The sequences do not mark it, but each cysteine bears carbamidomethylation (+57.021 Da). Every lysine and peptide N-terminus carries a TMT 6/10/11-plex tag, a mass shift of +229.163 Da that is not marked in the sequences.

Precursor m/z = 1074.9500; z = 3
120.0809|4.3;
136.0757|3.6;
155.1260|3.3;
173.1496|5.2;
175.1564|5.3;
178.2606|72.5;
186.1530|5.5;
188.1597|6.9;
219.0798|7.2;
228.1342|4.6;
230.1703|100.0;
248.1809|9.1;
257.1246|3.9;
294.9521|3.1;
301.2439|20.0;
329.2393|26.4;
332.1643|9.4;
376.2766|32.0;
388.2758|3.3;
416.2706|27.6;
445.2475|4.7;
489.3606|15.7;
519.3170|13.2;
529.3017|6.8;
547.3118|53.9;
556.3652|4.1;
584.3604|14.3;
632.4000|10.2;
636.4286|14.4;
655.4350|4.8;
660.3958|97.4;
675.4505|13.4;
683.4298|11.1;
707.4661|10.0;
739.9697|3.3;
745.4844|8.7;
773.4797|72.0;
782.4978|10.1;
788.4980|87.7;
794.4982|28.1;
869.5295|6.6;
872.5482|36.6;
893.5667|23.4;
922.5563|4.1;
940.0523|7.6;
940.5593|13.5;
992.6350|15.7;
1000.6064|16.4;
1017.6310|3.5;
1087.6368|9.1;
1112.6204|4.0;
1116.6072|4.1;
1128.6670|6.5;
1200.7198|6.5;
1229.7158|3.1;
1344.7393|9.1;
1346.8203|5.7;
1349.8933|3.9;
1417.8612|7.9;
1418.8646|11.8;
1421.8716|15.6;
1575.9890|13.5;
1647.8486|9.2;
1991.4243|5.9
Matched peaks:
- y1, 376.2766
- y2, 489.3606
- y3, 636.4286
- y4, 707.4661
- y5, 794.4982
- y6, 893.5667
- y7, 992.6350
- y8, 1349.8933
- y8 2+, 675.4505
- y9 2+, 739.9697
- y10, 1575.9890
- y10 2+, 788.4980
- y13 2+, 940.0523
- b1, 329.2393
- b2, 416.2706
- b3, 547.3118
- b4, 660.3958
- b5, 773.4797
- b6, 872.5482
- b7, 1000.6064
- b8, 1128.6670
- b9, 1229.7158
- b10, 1344.7393
- b13, 1647.8486
- b3-H2O, 529.3017
- a1, 301.2439
- a2, 388.2758
- a3, 519.3170
- a4, 632.4000
- a5, 745.4844
- int. SM, 219.0798
- int. VQ, 228.1342
- int. QQ, 257.1246
- int. SML, 332.1643
- int. SMLI, 445.2475
- int. PEK, 584.3604
- int. PEKV, 683.4298
- int. PEKVV, 782.4978
- int. PEKVVS, 869.5295
- F immonium, 120.0809
- whole tag, 230.1703
- y13 2+ M+1, 940.5593
First choice: VSMLIVQQTDTSDPEKVVSAFLK [99%]
Theoretical neutral mass: 3221.8190 Da
Precursor error: +2.8 ppm
Measured neutral mass: 3221.828 Da
Residues whose order the peaks leave open: T11-D13

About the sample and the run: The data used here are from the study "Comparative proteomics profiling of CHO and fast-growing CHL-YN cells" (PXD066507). This one is from Cricetulus griseus. Recorded for this sample: tmt channels: CHO-K1-IgG cells, CHL-YN-IgG cells, lung tissue (triplicates); fraction: 24. Protease used: trypsin. Acquisition: HCD on Orbitrap Fusion Lumos.